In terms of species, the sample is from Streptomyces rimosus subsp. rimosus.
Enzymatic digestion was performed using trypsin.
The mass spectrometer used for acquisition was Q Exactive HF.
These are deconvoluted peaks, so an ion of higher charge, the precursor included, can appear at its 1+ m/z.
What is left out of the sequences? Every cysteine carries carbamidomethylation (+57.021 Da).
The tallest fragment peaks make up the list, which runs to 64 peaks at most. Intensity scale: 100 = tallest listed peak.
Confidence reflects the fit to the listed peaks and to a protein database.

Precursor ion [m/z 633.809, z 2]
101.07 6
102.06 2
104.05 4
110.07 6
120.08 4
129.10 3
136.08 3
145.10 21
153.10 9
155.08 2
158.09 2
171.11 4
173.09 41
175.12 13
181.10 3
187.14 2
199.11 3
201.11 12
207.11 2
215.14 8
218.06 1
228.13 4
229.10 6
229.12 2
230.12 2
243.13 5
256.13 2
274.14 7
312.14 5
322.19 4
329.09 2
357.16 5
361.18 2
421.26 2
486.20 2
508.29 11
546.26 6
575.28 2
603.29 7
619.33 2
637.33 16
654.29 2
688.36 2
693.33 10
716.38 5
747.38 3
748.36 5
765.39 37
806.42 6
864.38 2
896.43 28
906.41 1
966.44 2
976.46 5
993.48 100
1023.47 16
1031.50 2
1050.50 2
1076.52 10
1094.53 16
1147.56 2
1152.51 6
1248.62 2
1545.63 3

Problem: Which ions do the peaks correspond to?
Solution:
- y1 +R, 175.12
- y2 +F, 322.19
- y3 +V, 421.26
- y4 +S, 508.29
- y5 +E, 637.33
- y6 +Q, 765.39
- y7 +M, 896.43
- y8 +P, 993.48
- y9 +T, 1094.53
- b2 +TA, 173.09
- b3 +T, 274.14
- y1-NH3, 158.09
- y6-H2O, 747.38
- y6-NH3, 748.36
- y8-NH3, 976.46
- y9-H2O, 1076.52
- y10-H2O, 1147.56
- b2-H2O, 155.08
- b3-H2O, 256.13
- a2, 145.10
- internal TP-CO, 171.11
- internal TP-H2O, 181.10
- internal TP, 199.11
- internal PM-CO, 201.11
- internal PM, 229.10
- internal PMQ, 357.16
- internal PMQE, 486.20
- immonium Q, 101.07
- immonium E, 102.06
- immonium M, 104.05
- immonium F, 120.08

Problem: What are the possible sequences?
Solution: {"TATPMQESVFR": "firm, 99%"}

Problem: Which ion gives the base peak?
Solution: Peak at m/z 993.48, assigned y8: the last 8 residues (PMQESVFR), charge 1+.

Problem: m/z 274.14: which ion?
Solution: m/z: 274.14 | Ion: b3 | Description: the first 3 residues (TAT), charge 1+

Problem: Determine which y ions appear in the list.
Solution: y1, y2, y3, y4, y5, y6, y7, y8 and y9.

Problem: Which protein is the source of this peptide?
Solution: Oxidoreductase (SRIMR7_11770, A0ABY3YYB3), residues 177 to 187.